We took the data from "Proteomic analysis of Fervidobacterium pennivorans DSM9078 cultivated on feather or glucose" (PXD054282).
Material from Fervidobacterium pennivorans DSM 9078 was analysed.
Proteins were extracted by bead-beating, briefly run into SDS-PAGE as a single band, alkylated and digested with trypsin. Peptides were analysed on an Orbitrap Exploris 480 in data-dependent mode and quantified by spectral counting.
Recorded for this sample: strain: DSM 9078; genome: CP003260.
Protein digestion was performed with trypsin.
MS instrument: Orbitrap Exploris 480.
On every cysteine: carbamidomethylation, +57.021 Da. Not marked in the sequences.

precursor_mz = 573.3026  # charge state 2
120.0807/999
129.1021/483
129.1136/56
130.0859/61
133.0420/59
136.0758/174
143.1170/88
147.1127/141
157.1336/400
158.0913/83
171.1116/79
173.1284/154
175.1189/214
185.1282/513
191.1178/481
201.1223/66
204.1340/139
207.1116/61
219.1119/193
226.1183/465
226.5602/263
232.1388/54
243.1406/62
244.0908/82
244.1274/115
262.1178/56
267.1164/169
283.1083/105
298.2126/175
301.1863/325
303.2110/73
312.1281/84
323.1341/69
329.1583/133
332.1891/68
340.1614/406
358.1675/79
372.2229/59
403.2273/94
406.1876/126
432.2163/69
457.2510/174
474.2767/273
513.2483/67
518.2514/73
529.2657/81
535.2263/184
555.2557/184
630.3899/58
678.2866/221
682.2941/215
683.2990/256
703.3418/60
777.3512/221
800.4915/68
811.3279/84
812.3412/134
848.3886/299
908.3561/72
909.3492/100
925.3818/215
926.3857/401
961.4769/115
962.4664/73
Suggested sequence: ALLAVCDAQGK, probability 99%
Theoretical neutral mass: 1144.5910 Da
Mass error: -0.3 ppm
Intensity explained: 28%
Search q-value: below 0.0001
From protein: GAF domain-containing protein (Ferpe_1826, H9UED4)
Location: 377-387
Organism: Fervidobacterium pennivorans
Observed mass: 1144.591 Da
Order taken from the database: A1-L2
Ion assignments:
120.0807/999 = ?
129.1021/483 = y1-H2O
129.1136/56 = ?
130.0859/61 = y1-NH3
133.0420/59 = immonium C(cam)
136.0758/174 = ?
143.1170/88 = ?
147.1127/141 = y1
157.1336/400 = a2
158.0913/83 = ?
171.1116/79 = ?
173.1284/154 = ?
175.1189/214 = ?
185.1282/513 = b2
191.1178/481 = ?
201.1223/66 = ?
204.1340/139 = y2
207.1116/61 = ?
219.1119/193 = ?
226.1183/465 = ?
226.5602/263 = ?
232.1388/54 = ?
243.1406/62 = ?
244.0908/82 = ?
244.1274/115 = ?
262.1178/56 = ?
267.1164/169 = ?
283.1083/105 = ?
298.2126/175 = b3
301.1863/325 = ?
303.2110/73 = ?
312.1281/84 = ?
323.1341/69 = ?
329.1583/133 = ?
332.1891/68 = y3
340.1614/406 = ?
358.1675/79 = ?
372.2229/59 = ?
403.2273/94 = y4
406.1876/126 = ?
432.2163/69 = ?
457.2510/174 = ?
474.2767/273 = ?
513.2483/67 = ?
518.2514/73 = y5
529.2657/81 = y10-NH3 2+
535.2263/184 = ?
555.2557/184 = ?
630.3899/58 = ?
678.2866/221 = y6
682.2941/215 = ?
683.2990/256 = ?
703.3418/60 = ?
777.3512/221 = y7
800.4915/68 = ?
811.3279/84 = ?
812.3412/134 = ?
848.3886/299 = y8
908.3561/72 = ?
909.3492/100 = ?
925.3818/215 = ?
926.3857/401 = ?
961.4769/115 = y9
962.4664/73 = ?
Apparently also in the isolation window: AFNEFECAR (2+, m/z 572.25): y1 175.1189, b2 219.1119, y3 406.1876, y4 535.2263, y5 682.2941, y7 925.3818